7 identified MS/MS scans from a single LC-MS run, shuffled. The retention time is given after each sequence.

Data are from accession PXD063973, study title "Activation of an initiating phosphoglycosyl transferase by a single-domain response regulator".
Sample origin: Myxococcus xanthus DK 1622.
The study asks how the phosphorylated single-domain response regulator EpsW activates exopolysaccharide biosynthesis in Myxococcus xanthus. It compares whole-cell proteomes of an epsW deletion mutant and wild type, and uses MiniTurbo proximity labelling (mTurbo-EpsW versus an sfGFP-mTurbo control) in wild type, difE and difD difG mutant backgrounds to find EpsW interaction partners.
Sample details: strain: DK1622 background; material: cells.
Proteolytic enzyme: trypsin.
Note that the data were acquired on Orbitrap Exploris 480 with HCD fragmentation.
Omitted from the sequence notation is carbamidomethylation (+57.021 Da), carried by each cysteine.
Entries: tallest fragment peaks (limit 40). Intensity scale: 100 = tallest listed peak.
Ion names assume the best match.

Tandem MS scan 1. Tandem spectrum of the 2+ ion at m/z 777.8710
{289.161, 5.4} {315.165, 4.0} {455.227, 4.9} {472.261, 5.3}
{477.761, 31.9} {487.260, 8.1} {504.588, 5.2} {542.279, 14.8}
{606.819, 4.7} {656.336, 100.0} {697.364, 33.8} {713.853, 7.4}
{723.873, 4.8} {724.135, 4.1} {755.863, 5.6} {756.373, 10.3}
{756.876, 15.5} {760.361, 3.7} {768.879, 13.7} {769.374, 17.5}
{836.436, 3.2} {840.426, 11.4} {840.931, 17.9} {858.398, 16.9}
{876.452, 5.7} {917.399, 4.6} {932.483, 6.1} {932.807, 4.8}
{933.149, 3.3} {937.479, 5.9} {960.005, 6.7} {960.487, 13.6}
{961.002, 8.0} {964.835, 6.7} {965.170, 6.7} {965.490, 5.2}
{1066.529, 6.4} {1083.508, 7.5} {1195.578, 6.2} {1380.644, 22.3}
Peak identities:
697.364 → y7
477.761 → y9²⁺ +TR
542.279 → y10²⁺ +E
656.336 → y12²⁺ +VE
713.853 → y13²⁺ +D
858.398 → b8
1083.508 → b11 +PGA
1380.644 → b14 +PAE
455.227 → y4-NH3
836.436 → y8-NH3
937.479 → y9-NH3
1066.529 → y10-NH3
1195.578 → y11-NH3
768.879 → parent-H2O²⁺
769.374 → parent-NH3²⁺
Sequences that fit:
* AGDVEETRPGAPAER (0.90)
Eluted at 13.0 min

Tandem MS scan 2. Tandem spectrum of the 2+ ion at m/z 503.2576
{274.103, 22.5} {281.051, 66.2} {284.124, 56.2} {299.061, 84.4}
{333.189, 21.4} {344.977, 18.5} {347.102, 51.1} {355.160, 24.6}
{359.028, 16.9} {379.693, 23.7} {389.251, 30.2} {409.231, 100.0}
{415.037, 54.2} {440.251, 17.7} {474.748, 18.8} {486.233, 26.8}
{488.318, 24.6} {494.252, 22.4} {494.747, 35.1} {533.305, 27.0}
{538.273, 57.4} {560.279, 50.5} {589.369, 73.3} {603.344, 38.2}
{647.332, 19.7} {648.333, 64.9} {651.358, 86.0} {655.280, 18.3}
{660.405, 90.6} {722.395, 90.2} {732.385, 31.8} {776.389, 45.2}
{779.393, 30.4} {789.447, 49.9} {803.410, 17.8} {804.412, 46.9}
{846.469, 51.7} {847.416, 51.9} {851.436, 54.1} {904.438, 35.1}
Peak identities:
409.231 → y3 +PHR
538.273 → y4 +E
651.358 → y5 +L
722.395 → y6 +A
851.436 → y7 +E
474.748 → y8²⁺ +P
284.124 → b3 +GPE
355.160 → b4 +A
494.252 → parent-H2O²⁺
494.747 → parent-NH3²⁺
Sequences that fit:
* GPEALEPHR (0.99)
Eluted at 16.8 min

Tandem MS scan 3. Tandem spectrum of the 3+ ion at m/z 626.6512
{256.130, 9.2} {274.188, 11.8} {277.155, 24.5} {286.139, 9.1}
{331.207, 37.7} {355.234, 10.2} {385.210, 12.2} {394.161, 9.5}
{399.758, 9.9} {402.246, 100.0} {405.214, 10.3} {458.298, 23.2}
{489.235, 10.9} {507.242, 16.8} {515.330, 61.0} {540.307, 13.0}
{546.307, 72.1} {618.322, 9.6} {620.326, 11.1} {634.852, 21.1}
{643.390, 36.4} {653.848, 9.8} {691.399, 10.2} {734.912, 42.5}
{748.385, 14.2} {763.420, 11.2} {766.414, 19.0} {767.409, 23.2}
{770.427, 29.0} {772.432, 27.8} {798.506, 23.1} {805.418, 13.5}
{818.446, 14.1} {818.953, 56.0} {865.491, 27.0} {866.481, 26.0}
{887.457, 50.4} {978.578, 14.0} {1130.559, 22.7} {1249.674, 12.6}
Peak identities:
274.188 → y2 +VR
331.207 → y3 +G
402.246 → y4 +A
515.330 → y5 +I
643.390 → y6 +Q
772.432 → y7 +E
887.457 → y8 +D
1130.559 → y10 +GW
277.155 → b2 +IY
507.242 → b4 +ET
620.326 → b5 +L
748.385 → b6 +Q
805.418 → b7 +G
489.235 → b4-H2O
394.161 → internal YET
Sequences that fit:
* IYETLQGWDEQIAGVR (0.99)
Eluted at 30.6 min

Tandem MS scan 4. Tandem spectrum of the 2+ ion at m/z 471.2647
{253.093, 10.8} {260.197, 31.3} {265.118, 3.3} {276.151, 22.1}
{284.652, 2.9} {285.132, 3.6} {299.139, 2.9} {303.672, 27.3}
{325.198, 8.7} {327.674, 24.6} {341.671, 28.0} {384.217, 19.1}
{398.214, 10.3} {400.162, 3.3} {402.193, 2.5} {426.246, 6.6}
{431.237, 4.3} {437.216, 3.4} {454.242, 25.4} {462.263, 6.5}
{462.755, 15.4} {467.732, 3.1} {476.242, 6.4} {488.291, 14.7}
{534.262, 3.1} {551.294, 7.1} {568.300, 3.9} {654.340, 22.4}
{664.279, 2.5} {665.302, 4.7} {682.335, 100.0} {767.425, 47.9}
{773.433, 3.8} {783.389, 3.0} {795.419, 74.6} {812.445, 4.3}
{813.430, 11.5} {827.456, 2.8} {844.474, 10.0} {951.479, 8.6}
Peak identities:
260.197 → y2 +LK
488.291 → y4 +PM
773.433 → y6 +RE
844.474 → y7 +A
325.198 → b3 +PAR
454.242 → b4 +E
551.294 → b5 +P
276.151 → b5²⁺
682.335 → b6 +M
341.671 → b6²⁺
795.419 → b7 +L
398.214 → b7²⁺
437.216 → b4-NH3
426.246 → a4
654.340 → a6
767.425 → a7
462.263 → parent-H2O²⁺
462.755 → parent-NH3²⁺
Sequences that fit:
* PAREPMLK (0.99)
Eluted at 14.7 min

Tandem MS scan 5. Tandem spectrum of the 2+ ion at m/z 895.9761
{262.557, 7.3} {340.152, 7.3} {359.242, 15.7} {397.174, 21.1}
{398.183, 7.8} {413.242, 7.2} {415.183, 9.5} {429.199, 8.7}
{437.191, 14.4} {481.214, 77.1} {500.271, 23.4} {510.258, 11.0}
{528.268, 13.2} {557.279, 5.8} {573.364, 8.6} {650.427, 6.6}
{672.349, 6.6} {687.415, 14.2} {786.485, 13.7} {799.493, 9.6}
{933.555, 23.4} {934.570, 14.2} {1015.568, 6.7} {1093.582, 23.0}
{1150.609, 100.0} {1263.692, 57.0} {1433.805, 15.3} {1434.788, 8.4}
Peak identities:
359.242 → y3 +ALR
687.415 → y6 +NTL
786.485 → y7 +V
933.555 → y8 +F
1093.582 → y9 +C
1150.609 → y10 +G
1263.692 → y11 +L
1433.805 → y13 +GL
415.183 → b4
528.268 → b5 +L
340.152 → b3-H2O
397.174 → b4-H2O
510.258 → b5-H2O
500.271 → a5
413.242 → internal EGLL
Sequences that fit:
* EVEGLLGCFVNTLALR (0.99)
Eluted at 42.6 min

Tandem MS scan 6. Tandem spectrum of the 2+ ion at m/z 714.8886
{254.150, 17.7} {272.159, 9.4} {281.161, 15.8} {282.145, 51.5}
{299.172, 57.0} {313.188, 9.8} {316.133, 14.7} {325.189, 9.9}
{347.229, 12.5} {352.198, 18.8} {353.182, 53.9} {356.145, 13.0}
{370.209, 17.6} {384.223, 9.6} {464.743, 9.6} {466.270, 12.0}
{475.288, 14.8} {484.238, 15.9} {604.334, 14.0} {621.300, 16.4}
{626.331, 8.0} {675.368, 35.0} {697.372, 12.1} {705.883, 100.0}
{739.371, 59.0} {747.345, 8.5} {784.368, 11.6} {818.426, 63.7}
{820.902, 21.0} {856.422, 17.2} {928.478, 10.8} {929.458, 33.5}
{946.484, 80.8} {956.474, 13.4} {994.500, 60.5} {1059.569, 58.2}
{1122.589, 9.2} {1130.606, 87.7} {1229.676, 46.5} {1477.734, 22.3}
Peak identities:
347.229 → y3 +TVK
475.288 → y4 +Q
604.334 → y5 +E
675.368 → y6 +A
818.426 → y7 +E[Methyl]
946.484 → y8 +Q
1059.569 → y9 +L
1130.606 → y10 +A
1229.676 → y11 +V
299.172 → b3 +QAV
370.209 → b4 +A
928.478 → y8-H2O
929.458 → y8-NH3
464.743 → y8-H2O²⁺
281.161 → b3-H2O
282.145 → b3-NH3
352.198 → b4-H2O
353.182 → b4-NH3
466.270 → b5-NH3
705.883 → parent-H2O²⁺
313.188 → internal ALQ
Sequences that fit:
* QAVALQE[Methyl]AEQTVK (0.90)
Eluted at 22.2 min

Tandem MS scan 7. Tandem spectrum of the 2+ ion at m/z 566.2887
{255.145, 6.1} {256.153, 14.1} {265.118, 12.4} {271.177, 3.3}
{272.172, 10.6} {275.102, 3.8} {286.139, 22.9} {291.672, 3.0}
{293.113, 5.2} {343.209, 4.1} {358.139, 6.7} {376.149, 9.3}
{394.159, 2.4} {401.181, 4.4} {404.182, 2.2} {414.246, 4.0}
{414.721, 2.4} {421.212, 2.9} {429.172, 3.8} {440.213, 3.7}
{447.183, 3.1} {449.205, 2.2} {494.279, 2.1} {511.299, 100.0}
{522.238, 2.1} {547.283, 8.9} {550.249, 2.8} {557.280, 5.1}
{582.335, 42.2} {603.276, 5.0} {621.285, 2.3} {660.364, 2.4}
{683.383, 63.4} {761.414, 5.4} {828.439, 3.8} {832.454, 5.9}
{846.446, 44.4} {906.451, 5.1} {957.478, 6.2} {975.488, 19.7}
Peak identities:
272.172 → y2 +PR
343.209 → y3 +A
414.246 → y4 +A
511.299 → y5 +P
256.153 → y5²⁺
582.335 → y6 +A
291.672 → y6²⁺
683.383 → y7 +T
846.446 → y8 +Y
975.488 → y9 +E
286.139 → b3 +GVE
449.205 → b4 +Y
550.249 → b5 +T
621.285 → b6 +A
255.145 → y2-NH3
828.439 → y8-H2O
414.721 → y8-H2O²⁺
603.276 → b6-H2O
265.118 → internal YT
275.102 → internal EY-H2O
293.113 → internal EY
376.149 → internal EYT-H2O
394.159 → internal EYT
Sequences that fit:
* GVEYTAPAAPR (0.90)
Eluted at 18.3 min